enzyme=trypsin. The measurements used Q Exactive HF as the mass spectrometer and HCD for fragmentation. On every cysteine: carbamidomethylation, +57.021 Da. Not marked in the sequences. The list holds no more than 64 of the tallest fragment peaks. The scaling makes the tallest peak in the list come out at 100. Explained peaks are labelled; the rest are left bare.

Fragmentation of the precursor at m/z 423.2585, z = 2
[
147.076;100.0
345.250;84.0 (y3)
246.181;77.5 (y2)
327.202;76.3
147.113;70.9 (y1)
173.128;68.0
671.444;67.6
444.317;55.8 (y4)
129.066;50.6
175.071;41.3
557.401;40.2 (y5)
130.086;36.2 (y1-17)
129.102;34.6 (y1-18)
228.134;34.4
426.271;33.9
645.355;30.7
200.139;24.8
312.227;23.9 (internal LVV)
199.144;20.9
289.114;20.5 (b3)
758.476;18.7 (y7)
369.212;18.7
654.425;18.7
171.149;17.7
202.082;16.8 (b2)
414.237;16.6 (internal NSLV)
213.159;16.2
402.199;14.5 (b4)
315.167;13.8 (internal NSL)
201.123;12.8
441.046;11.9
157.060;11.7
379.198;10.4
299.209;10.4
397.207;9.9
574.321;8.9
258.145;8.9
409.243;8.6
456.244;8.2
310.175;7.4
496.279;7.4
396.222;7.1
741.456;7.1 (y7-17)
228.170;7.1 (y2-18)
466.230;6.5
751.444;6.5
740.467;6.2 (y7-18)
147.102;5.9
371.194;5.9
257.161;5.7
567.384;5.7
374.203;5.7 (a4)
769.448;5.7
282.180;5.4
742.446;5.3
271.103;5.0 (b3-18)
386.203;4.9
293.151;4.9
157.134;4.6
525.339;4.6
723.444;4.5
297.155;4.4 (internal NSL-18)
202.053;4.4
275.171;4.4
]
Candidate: SNSLVVVK (prob. 99%)
PTMs: none | Error: +0.7 ppm | Share of listed intensity explained: 40% | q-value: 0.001 | Residues whose order the peaks leave open: none